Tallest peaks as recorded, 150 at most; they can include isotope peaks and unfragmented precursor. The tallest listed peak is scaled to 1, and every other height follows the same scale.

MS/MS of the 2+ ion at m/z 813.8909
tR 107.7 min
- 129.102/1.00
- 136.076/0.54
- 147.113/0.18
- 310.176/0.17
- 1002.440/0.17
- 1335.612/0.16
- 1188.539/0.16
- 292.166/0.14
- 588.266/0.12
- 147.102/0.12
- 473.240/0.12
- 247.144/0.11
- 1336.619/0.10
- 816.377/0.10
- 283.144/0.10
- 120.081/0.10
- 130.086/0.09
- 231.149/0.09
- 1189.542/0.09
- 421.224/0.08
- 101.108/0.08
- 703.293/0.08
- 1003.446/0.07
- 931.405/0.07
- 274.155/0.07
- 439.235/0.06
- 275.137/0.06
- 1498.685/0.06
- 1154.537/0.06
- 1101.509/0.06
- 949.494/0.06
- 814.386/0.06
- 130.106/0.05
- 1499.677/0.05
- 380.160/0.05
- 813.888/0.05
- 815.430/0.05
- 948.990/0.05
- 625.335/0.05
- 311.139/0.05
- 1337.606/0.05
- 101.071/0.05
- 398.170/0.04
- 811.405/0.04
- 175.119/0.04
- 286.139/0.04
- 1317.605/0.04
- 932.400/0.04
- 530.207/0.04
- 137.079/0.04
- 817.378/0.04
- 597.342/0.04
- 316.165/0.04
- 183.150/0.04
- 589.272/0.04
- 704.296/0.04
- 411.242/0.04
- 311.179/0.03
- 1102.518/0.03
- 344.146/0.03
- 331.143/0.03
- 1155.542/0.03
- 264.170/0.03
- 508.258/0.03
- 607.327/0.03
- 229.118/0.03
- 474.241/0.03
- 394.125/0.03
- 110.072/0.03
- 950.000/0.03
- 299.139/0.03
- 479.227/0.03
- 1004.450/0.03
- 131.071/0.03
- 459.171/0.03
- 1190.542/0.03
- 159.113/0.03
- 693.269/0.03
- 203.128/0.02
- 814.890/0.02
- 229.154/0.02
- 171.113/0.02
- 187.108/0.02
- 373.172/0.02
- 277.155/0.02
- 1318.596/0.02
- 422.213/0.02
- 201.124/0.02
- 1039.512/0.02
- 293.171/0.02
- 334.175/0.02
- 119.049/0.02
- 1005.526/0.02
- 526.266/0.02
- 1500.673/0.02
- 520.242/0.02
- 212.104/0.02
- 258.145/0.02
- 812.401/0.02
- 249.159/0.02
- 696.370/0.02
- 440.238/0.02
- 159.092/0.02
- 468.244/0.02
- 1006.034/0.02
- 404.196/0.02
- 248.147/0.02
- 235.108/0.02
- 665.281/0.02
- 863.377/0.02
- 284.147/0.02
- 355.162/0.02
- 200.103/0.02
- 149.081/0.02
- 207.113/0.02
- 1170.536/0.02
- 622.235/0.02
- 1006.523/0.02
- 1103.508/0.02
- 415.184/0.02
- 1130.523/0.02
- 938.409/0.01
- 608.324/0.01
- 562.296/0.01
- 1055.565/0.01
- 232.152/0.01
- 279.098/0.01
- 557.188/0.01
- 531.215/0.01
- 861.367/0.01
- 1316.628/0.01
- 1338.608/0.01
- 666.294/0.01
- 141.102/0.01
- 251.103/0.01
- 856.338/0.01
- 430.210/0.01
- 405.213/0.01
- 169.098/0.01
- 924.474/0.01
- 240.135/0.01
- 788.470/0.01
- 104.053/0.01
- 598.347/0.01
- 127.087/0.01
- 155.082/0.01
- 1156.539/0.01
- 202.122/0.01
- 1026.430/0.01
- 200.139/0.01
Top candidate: KYFSVADIDDYYK
P(correct): 99%
Could also be: none found
Mods: none
Chemical formula: C77H107N15O24
Error: +3.6 ppm
Bonds covered: 12 of 12
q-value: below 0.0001
Residues the ladder does not order: none
Fragment ions: a1+ = 101.11, imm(F) = 120.08, y1-H2O+ = 129.10, y1-NH3+ = 130.09, y1-H2O+ 13C = 130.11, imm(Y) = 136.08, imm(Y) 13C = 137.08, y1+ = 147.11, internal SV-CO = 159.11, internal SV-H2O = 169.10, internal VA = 171.11, internal SV = 187.11, internal DI-CO = 201.12, internal FS-CO = 207.11, internal DI = 229.12, internal FS = 235.11, internal SVA-H2O = 240.14, internal DY-CO = 251.10, internal SVA = 258.15, a2+ = 264.17, b2-H2O+ = 274.16, b2-NH3+ = 275.14, internal DY = 279.10, internal YF-CO = 283.14, internal YF-CO 13C = 284.15, internal VAD = 286.14, b2+ = 292.17, b2+ 13C = 293.17, y2+ = 310.18, internal YF = 311.14, y2+ 13C = 311.18, internal FSV-H2O = 316.17, internal FSV = 334.18, internal DID = 344.15, internal SVAD = 373.17, internal YFS-H2O = 380.16, internal DDY = 394.13, internal YFS = 398.17, internal FSVA = 405.21, a3+ = 411.24, internal ADID = 415.18, b3-H2O+ = 421.22, b3+ = 439.24, b3+ 13C = 440.24, internal DIDD = 459.17, y3+ = 473.24, y3+ 13C = 474.24, b4-H2O+ = 508.26, b4+ = 526.27, internal DDYY = 557.19, y4+ = 588.27, y4+ 13C = 589.27, a5+ = 597.34, a5+ 13C = 598.35, b5-H2O+ = 607.33, b5+ = 625.34, b6+ = 696.37, y5+ = 703.29, y5+ 13C = 704.30, b7+ = 811.41, prec++ = 813.89, prec++ 13C = 814.39, prec++ 13C2 = 814.89, y6+ = 816.38, y6+ 13C = 817.38, b8+ = 924.47, y7+ = 931.41, y7+ 13C = 932.40, y8+ = 1002.44, y8+ 13C = 1003.45, y8+ 13C2 = 1004.45, b9+ = 1039.51, y9+ = 1101.51, y9+ 13C = 1102.52, b10+ = 1154.54, b10+ 13C = 1155.54, b10+ 13C2 = 1156.54, y10-H2O+ = 1170.54, y10+ = 1188.54, y10+ 13C = 1189.54, y10+ 13C2 = 1190.54, b11+ = 1317.61, y11+ = 1335.61, y11+ 13C = 1336.62, y12+ = 1498.69, y12+ 13C = 1499.68, y12+ 13C2 = 1500.67

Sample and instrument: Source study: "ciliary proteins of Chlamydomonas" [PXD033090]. The sample originates from Chlamydomonas reinhardtii. Conditions of this sample: strain: 21gr (CC-1690, mt+); genotype: wild type; material: cilia. The protease here was trypsin. Precursors were fragmented using HCD; instrument: Q Exactive HF.